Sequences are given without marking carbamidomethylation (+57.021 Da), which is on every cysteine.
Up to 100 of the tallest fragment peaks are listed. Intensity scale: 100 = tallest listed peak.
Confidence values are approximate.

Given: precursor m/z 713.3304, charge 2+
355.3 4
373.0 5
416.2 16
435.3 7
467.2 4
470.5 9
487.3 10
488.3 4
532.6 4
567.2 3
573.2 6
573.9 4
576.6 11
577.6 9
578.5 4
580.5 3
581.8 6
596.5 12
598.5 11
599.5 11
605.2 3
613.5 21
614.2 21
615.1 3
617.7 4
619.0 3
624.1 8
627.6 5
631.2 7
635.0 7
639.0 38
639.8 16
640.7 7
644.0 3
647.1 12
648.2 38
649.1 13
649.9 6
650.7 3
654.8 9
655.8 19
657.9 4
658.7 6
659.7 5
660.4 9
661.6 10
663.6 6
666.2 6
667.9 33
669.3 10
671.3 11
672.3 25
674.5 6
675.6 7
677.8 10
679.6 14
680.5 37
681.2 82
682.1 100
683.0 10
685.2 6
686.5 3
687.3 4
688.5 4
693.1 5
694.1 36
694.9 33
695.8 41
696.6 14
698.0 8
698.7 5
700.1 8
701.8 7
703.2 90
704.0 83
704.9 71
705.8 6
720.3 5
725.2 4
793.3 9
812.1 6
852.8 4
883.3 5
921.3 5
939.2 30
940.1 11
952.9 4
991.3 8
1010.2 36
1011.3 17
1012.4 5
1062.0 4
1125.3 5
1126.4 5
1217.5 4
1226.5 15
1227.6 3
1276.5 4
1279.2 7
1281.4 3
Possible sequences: {"AKTDAPM(ox)MECKK": "likely", "AKTDAPMM(ox)ECKK": "long shot"}
Precursor neutral mass: 1424.646 Da
Interpreted peaks for the leading candidate:
  416.2 b4
  435.3 y3
  487.3 b5
  488.3 b5+i
  677.8 y11^2
  921.3 y7-H2O
  939.2 y7
  940.1 y7+i
  991.3 b9
  1010.2 y8
  1011.3 y8+i
  1125.3 y9
  1226.5 y10
  1227.6 y10+i

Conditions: Digestion: trypsin. The measurements were made on LTQ Orbitrap. Fragment m/z values are accurate only to about 0.5.